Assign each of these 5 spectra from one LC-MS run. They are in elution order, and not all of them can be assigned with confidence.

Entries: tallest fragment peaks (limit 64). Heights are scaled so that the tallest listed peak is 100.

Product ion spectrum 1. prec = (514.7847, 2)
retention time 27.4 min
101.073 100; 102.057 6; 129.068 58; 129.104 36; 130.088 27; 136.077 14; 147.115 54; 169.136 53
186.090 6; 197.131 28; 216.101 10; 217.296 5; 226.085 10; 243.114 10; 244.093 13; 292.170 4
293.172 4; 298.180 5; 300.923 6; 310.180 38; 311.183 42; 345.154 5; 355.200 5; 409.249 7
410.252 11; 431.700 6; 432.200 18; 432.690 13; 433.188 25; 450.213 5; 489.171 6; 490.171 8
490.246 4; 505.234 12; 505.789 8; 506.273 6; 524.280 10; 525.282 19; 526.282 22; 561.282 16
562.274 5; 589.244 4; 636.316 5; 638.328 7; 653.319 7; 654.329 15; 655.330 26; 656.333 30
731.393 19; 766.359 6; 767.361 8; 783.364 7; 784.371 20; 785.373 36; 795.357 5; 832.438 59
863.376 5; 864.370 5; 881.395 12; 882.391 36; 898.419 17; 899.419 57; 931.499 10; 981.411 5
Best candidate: PVTGIANSNR
Reliability: 99%
Elemental formula: C42H73N15O15; Mass error: +13.4 ppm; Backbone bonds with an ion: 6 of 9; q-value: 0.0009
Ions assigned:
101.073 100 = unknown; 102.057 6 = unknown; 129.068 58 = unknown; 129.104 36 = unknown; 130.088 27 = unknown; 136.077 14 = unknown; 147.115 54 = unknown; 169.136 53 = a2
186.090 6 = unknown; 197.131 28 = b2; 216.101 10 = unknown; 217.296 5 = unknown; 226.085 10 = unknown; 243.114 10 = unknown; 244.093 13 = unknown; 292.170 4 = unknown
293.172 4 = unknown; 298.180 5 = b3; 300.923 6 = unknown; 310.180 38 = unknown; 311.183 42 = unknown; 345.154 5 = unknown; 355.200 5 = b4; 409.249 7 = unknown
410.252 11 = unknown; 431.700 6 = unknown; 432.200 18 = unknown; 432.690 13 = unknown; 433.188 25 = unknown; 450.213 5 = unknown; 489.171 6 = unknown; 490.171 8 = unknown
490.246 4 = y4; 505.234 12 = unknown; 505.789 8 = unknown; 506.273 6 = prec-NH3(2+); 524.280 10 = unknown; 525.282 19 = unknown; 526.282 22 = unknown; 561.282 16 = y5
562.274 5 = unknown; 589.244 4 = unknown; 636.316 5 = unknown; 638.328 7 = unknown; 653.319 7 = unknown; 654.329 15 = unknown; 655.330 26 = unknown; 656.333 30 = unknown
731.393 19 = y7; 766.359 6 = unknown; 767.361 8 = unknown; 783.364 7 = unknown; 784.371 20 = unknown; 785.373 36 = unknown; 795.357 5 = unknown; 832.438 59 = y8
863.376 5 = unknown; 864.370 5 = unknown; 881.395 12 = unknown; 882.391 36 = unknown; 898.419 17 = unknown; 899.419 57 = unknown; 931.499 10 = y9; 981.411 5 = unknown

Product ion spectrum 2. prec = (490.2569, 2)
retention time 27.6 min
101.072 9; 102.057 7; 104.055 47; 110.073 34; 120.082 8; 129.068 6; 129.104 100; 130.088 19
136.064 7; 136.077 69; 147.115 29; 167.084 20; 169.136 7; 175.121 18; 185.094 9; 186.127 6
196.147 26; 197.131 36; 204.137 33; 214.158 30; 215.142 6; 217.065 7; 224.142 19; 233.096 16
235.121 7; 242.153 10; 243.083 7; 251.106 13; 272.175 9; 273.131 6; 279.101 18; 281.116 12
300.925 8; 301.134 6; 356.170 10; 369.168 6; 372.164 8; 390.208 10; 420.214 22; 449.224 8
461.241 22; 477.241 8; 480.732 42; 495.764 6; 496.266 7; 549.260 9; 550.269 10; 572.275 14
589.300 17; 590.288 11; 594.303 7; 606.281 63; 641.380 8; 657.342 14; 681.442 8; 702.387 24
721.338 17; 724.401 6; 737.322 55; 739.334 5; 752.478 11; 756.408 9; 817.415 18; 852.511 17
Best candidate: KLM(ox)AEAGDK via the M+1 peak
Reliability: 98%
Elemental formula: C40H71N11O15S; Backbone bonds with an ion: 4 of 8; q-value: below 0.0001
Ions assigned:
101.072 9 = unknown; 102.057 7 = unknown; 104.055 47 = immonium M; 110.073 34 = unknown; 120.082 8 = unknown; 129.068 6 = unknown; 129.104 100 = unknown; 130.088 19 = y1-NH3
136.064 7 = unknown; 136.077 69 = unknown; 147.115 29 = y1; 167.084 20 = unknown; 169.136 7 = unknown; 175.121 18 = unknown; 185.094 9 = unknown; 186.127 6 = unknown
196.147 26 = unknown; 197.131 36 = unknown; 204.137 33 = unknown; 214.158 30 = unknown; 215.142 6 = unknown; 217.065 7 = unknown; 224.142 19 = unknown; 233.096 16 = unknown
235.121 7 = unknown; 242.153 10 = unknown; 243.083 7 = unknown; 251.106 13 = unknown; 272.175 9 = unknown; 273.131 6 = unknown; 279.101 18 = unknown; 281.116 12 = unknown
300.925 8 = unknown; 301.134 6 = unknown; 356.170 10 = unknown; 369.168 6 = unknown; 372.164 8 = unknown; 390.208 10 = unknown; 420.214 22 = unknown; 449.224 8 = unknown
461.241 22 = unknown; 477.241 8 = unknown; 480.732 42 = unknown; 495.764 6 = unknown; 496.266 7 = unknown; 549.260 9 = unknown; 550.269 10 = unknown; 572.275 14 = b5-NH3
589.300 17 = b5; 590.288 11 = y6; 594.303 7 = unknown; 606.281 63 = unknown; 641.380 8 = unknown; 657.342 14 = unknown; 681.442 8 = unknown; 702.387 24 = unknown
721.338 17 = unknown; 724.401 6 = unknown; 737.322 55 = y7; 739.334 5 = unknown; 752.478 11 = unknown; 756.408 9 = unknown; 817.415 18 = unknown; 852.511 17 = unknown

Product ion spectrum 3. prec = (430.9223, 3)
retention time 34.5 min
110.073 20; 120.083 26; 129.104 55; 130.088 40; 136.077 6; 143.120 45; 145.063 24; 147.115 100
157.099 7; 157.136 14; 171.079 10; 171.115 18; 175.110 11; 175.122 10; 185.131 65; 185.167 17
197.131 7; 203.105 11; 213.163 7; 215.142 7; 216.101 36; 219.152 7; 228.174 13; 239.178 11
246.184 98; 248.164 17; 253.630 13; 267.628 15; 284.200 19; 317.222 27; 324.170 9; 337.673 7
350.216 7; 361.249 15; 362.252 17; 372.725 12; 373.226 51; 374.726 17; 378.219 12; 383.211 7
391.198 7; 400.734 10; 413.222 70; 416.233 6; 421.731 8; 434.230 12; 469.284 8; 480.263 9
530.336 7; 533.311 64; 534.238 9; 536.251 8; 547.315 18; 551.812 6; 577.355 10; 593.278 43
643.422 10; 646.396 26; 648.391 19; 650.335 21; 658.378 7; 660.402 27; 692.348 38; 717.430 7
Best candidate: HATSHLLAQALK via the M+1 peak
Reliability: 99%
Elemental formula: C57H96N18O16; Backbone bonds with an ion: 6 of 11; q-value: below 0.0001
Ions assigned:
110.073 20 = immonium H; 120.083 26 = unknown; 129.104 55 = y1-H2O; 130.088 40 = y1-NH3; 136.077 6 = unknown; 143.120 45 = unknown; 145.063 24 = unknown; 147.115 100 = y1
157.099 7 = unknown; 157.136 14 = unknown; 171.079 10 = unknown; 171.115 18 = unknown; 175.110 11 = unknown; 175.122 10 = unknown; 185.131 65 = unknown; 185.167 17 = unknown
197.131 7 = unknown; 203.105 11 = unknown; 213.163 7 = unknown; 215.142 7 = unknown; 216.101 36 = unknown; 219.152 7 = unknown; 228.174 13 = unknown; 239.178 11 = unknown
246.184 98 = unknown; 248.164 17 = unknown; 253.630 13 = unknown; 267.628 15 = b5(2+); 284.200 19 = unknown; 317.222 27 = unknown; 324.170 9 = b6(2+); 337.673 7 = unknown
350.216 7 = unknown; 361.249 15 = unknown; 362.252 17 = unknown; 372.725 12 = unknown; 373.226 51 = unknown; 374.726 17 = unknown; 378.219 12 = unknown; 383.211 7 = unknown
391.198 7 = unknown; 400.734 10 = unknown; 413.222 70 = unknown; 416.233 6 = b8(2+); 421.731 8 = unknown; 434.230 12 = unknown; 469.284 8 = unknown; 480.263 9 = b9(2+)
530.336 7 = y5; 533.311 64 = unknown; 534.238 9 = unknown; 536.251 8 = unknown; 547.315 18 = unknown; 551.812 6 = unknown; 577.355 10 = unknown; 593.278 43 = unknown
643.422 10 = y6; 646.396 26 = unknown; 648.391 19 = unknown; 650.335 21 = unknown; 658.378 7 = unknown; 660.402 27 = unknown; 692.348 38 = unknown; 717.430 7 = unknown

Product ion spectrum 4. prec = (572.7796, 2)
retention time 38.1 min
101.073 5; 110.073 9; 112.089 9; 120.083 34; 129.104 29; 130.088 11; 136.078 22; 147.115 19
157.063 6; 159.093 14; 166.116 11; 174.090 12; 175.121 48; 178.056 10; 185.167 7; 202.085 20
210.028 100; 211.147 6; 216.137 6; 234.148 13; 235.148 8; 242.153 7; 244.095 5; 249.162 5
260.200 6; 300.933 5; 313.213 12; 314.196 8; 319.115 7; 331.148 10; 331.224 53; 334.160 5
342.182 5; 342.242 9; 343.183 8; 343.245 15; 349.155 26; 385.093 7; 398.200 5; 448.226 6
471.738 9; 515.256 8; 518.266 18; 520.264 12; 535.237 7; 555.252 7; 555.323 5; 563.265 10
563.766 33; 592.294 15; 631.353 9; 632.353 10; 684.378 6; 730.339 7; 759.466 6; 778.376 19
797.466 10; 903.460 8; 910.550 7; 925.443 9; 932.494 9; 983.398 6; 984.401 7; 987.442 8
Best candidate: NSFWYDRR via the M+1 peak
Reliability: 99%
Elemental formula: C52H70N16O14; Backbone bonds with an ion: 6 of 7; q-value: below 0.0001
Ions assigned:
101.073 5 = unknown; 110.073 9 = unknown; 112.089 9 = immonium R-NH3; 120.083 34 = immonium F; 129.104 29 = unknown; 130.088 11 = unknown; 136.078 22 = immonium Y; 147.115 19 = unknown
157.063 6 = unknown; 159.093 14 = immonium W; 166.116 11 = unknown; 174.090 12 = a2; 175.121 48 = y1; 178.056 10 = unknown; 185.167 7 = unknown; 202.085 20 = b2
210.028 100 = unknown; 211.147 6 = unknown; 216.137 6 = unknown; 234.148 13 = unknown; 235.148 8 = unknown; 242.153 7 = unknown; 244.095 5 = unknown; 249.162 5 = unknown
260.200 6 = unknown; 300.933 5 = unknown; 313.213 12 = y2-H2O; 314.196 8 = y2-NH3; 319.115 7 = unknown; 331.148 10 = b3-H2O; 331.224 53 = y2; 334.160 5 = internal-FW
342.182 5 = unknown; 342.242 9 = unknown; 343.183 8 = unknown; 343.245 15 = unknown; 349.155 26 = b3; 385.093 7 = unknown; 398.200 5 = y5(2+); 448.226 6 = unknown
471.738 9 = y6(2+); 515.256 8 = y7(2+); 518.266 18 = unknown; 520.264 12 = unknown; 535.237 7 = b4; 555.252 7 = unknown; 555.323 5 = unknown; 563.265 10 = unknown
563.766 33 = prec-NH3(2+); 592.294 15 = y4-NH3; 631.353 9 = unknown; 632.353 10 = unknown; 684.378 6 = unknown; 730.339 7 = unknown; 759.466 6 = unknown; 778.376 19 = y5-NH3
797.466 10 = unknown; 903.460 8 = unknown; 910.550 7 = unknown; 925.443 9 = y6-NH3; 932.494 9 = unknown; 983.398 6 = unknown; 984.401 7 = unknown; 987.442 8 = unknown

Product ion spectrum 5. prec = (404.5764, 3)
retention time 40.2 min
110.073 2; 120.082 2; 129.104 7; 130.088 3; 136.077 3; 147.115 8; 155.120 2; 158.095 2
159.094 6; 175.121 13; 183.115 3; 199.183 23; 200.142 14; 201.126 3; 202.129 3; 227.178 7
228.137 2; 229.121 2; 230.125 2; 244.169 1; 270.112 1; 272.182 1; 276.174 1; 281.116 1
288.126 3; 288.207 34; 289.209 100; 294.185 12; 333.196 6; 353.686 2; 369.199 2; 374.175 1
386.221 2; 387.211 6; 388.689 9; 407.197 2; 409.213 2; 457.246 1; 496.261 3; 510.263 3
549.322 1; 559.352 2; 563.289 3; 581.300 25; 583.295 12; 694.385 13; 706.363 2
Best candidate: KAEQPVLN(deam)ALK
Reliability: 55%
Alternative assignments: KQYRIIDFK via the M+1 peak [5%]
More than one sequence is compatible with the scan.
Ions assigned (first sequence):
110.073 2 = unknown; 120.082 2 = unknown; 129.104 7 = y1-H2O; 130.088 3 = y1-NH3; 136.077 3 = unknown; 147.115 8 = y1; 155.120 2 = unknown; 158.095 2 = unknown
159.094 6 = unknown; 175.121 13 = unknown; 183.115 3 = b2-NH3; 199.183 23 = unknown; 200.142 14 = b2; 201.126 3 = unknown; 202.129 3 = unknown; 227.178 7 = unknown
228.137 2 = unknown; 229.121 2 = unknown; 230.125 2 = unknown; 244.169 1 = unknown; 270.112 1 = unknown; 272.182 1 = unknown; 276.174 1 = unknown; 281.116 1 = unknown
288.126 3 = unknown; 288.207 34 = unknown; 289.209 100 = unknown; 294.185 12 = unknown; 333.196 6 = unknown; 353.686 2 = unknown; 369.199 2 = unknown; 374.175 1 = unknown
386.221 2 = unknown; 387.211 6 = unknown; 388.689 9 = unknown; 407.197 2 = unknown; 409.213 2 = unknown; 457.246 1 = b4; 496.261 3 = unknown; 510.263 3 = unknown
549.322 1 = unknown; 559.352 2 = y5; 563.289 3 = unknown; 581.300 25 = unknown; 583.295 12 = unknown; 694.385 13 = unknown; 706.363 2 = unknown

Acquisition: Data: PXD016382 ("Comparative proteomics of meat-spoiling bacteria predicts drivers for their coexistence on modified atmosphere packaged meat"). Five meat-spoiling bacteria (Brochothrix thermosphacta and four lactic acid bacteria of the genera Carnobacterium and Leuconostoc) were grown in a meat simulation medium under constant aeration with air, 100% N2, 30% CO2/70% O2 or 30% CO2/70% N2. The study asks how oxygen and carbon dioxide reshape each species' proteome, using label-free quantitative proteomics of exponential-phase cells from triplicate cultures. Sample details: material: bacterial cells; medium: meat simulation medium; time: exponential growth phase. Digestion enzyme: trypsin. Tandem mass spectra were obtained on Q Exactive HF-X by means of HCD fragmentation.